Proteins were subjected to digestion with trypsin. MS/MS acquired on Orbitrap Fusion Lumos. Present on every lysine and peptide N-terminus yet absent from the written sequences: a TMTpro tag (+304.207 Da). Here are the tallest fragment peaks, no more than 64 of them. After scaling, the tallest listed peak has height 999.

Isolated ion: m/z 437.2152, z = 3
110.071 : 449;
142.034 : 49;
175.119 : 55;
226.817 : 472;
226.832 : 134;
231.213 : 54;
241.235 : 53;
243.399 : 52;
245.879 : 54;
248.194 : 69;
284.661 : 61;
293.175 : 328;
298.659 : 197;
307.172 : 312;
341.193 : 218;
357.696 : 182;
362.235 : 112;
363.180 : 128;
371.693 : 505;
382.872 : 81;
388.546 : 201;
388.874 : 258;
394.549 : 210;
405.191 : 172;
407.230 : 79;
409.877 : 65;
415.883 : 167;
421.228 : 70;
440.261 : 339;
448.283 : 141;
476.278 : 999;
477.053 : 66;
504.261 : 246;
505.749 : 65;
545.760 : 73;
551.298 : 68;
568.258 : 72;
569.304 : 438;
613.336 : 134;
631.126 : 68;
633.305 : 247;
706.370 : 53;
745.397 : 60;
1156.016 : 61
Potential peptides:
* GNHEVM(ox)M(ox)R, probability 99%
Formula: C46[13C]7H89N15[15N]2O17S2 | Mass error: -0.1 ppm | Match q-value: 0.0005 | Precursor neutral mass: 1308.624 Da
Peaks accounted for:
110.071 : 449 immonium H;
142.034 : 49 ?;
175.119 : 55 y1;
226.817 : 472 ?;
226.832 : 134 ?;
231.213 : 54 ?;
241.235 : 53 ?;
243.399 : 52 ?;
245.879 : 54 ?;
248.194 : 69 ?;
284.661 : 61 ?;
293.175 : 328 ?;
298.659 : 197 b3-NH3++;
307.172 : 312 b3++;
341.193 : 218 ?;
357.696 : 182 ?;
362.235 : 112 b1;
363.180 : 128 b4-NH3++;
371.693 : 505 b4++;
382.872 : 81 ?;
388.546 : 201 ?;
388.874 : 258 ?;
394.549 : 210 ?;
405.191 : 172 y3-CH4SO;
407.230 : 79 ?;
409.877 : 65 ?;
415.883 : 167 prec-CH4SO+++;
421.228 : 70 b5++;
440.261 : 339 ?;
448.283 : 141 a2;
476.278 : 999 b2;
477.053 : 66 ?;
504.261 : 246 y4-CH4SO;
505.749 : 65 ?;
545.760 : 73 ?;
551.298 : 68 ?;
568.258 : 72 y4;
569.304 : 438 ?;
613.336 : 134 b3;
631.126 : 68 ?;
633.305 : 247 y5-CH4SO;
706.370 : 53 ?;
745.397 : 60 ?;
1156.016 : 61 ?